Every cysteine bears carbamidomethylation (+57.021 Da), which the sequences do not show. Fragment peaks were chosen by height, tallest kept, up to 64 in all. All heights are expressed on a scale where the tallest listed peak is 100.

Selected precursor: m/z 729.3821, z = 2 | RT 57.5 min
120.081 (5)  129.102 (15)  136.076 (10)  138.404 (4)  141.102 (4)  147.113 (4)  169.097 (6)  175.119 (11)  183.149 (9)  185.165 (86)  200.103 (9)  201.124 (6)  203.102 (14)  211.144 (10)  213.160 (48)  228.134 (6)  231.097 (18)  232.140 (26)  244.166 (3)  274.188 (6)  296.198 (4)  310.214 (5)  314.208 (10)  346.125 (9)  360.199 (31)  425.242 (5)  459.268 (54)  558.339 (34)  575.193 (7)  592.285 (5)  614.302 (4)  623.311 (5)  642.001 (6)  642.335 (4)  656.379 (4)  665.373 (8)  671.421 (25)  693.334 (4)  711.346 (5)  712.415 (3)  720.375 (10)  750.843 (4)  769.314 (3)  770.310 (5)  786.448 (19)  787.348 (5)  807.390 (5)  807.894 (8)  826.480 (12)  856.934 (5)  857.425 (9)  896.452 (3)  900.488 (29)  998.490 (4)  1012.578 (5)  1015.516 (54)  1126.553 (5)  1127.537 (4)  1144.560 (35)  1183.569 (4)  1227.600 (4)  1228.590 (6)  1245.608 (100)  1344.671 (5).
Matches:
1. LVTEDNDLVVQGR, secure, 99%
Modifications: none
Formula: C61H104N18O23
Monoisotopic mass: 1456.7522 Da
Mass error: -1.7 ppm
Intensity explained: 77%
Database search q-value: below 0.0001
Observed mass: 1456.750 Da
Order not fixed by the main ion series: none
Marked peaks:
  175.119 y1
  232.140 y2
  360.199 y3
  459.268 y4
  558.339 y5
  671.421 y6
  786.448 y7
  900.488 y8
  1015.516 y9
  1144.560 y10
  1245.608 y11
  623.311 y11(2+)
  1344.671 y12
  213.160 b2
  314.208 b3
  787.348 b7
  998.490 y9-NH3
  1126.553 y10-H2O
  1127.537 y10-NH3
  1227.600 y11-H2O
  1228.590 y11-NH3
  614.302 y11-H2O(2+)
  296.198 b3-H2O
  425.242 b4-H2O
  185.165 a2
  720.375 parent-H2O(2+)
  201.124 internal VT
  203.102 internal TE-CO
  228.134 internal VQ
  231.097 internal TE
  346.125 internal TED

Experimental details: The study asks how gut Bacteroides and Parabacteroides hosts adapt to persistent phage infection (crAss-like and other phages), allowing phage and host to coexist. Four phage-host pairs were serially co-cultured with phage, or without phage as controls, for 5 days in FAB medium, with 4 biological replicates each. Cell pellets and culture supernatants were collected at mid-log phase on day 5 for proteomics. Enzymatic digestion was performed using trypsin. MS2 spectra: HCD, acquired on Orbitrap Exploris 480.